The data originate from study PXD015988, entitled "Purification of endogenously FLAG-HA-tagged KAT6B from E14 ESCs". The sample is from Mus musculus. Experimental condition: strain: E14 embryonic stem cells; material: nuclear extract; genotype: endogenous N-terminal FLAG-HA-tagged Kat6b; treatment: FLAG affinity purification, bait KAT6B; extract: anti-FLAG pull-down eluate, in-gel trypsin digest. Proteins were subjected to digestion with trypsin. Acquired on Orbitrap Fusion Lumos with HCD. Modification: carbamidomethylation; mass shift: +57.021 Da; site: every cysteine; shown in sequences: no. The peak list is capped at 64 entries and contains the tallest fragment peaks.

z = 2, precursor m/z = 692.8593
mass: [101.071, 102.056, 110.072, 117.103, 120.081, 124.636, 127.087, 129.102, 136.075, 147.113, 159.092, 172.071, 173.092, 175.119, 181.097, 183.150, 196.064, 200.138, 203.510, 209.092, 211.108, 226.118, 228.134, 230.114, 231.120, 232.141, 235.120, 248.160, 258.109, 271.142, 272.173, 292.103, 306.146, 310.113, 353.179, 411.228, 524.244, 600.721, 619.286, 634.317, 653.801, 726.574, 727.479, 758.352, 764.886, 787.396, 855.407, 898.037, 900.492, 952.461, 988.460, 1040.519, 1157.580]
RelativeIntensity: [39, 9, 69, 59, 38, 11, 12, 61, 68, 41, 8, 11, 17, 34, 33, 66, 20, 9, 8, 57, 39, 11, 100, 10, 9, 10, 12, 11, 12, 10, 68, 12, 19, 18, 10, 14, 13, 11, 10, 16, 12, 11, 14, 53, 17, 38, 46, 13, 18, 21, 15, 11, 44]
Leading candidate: VQEQIFTQYTK
Certainty: 99%
Close rivals: none
Theoretical neutral mass: 1383.7034 Da | Intensity explained: 39% | Protein: Protein Jade-1 (Jade1, Q6ZPI0) | Residues: 523-533 | Species: Mus musculus | Measured neutral mass: 1383.704 Da
Assigned peaks: 101.071 Imm-Q, 102.056 Imm-E, 120.081 Imm-F, 129.102 y1-H2O, 136.075 Imm-Y, 147.113 y1, 200.138 a2, 211.108 b2-NH3, 228.134 b2, 248.160 y2, 411.228 y3, 634.317 y10-H2O++, 787.396 y6, 900.492 y7, 1157.580 y9